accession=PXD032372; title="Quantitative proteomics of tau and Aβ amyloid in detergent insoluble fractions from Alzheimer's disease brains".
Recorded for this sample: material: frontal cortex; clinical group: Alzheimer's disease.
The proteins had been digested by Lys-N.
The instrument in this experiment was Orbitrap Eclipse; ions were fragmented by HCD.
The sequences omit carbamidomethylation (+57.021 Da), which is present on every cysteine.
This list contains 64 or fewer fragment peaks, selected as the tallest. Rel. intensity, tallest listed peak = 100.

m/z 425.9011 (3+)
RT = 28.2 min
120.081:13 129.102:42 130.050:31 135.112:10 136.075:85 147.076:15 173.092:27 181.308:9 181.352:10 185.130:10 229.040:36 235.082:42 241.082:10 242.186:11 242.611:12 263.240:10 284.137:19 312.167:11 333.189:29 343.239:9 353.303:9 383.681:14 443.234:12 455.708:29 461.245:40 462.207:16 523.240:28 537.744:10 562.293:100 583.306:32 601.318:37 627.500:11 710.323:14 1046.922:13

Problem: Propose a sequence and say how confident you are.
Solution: KLEETITQARS
Estimated confidence: almost certain
Competing matches: none

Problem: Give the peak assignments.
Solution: 333.189: y(3), 461.245: y(4), 562.293: y(5), 242.186: b(2), 601.318: b(5), 443.234: y(4)-H2O, 583.306: b(5)-H2O

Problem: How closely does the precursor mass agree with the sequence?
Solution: The mass error is -1.2 ppm, as the calculated m/z is 425.9016.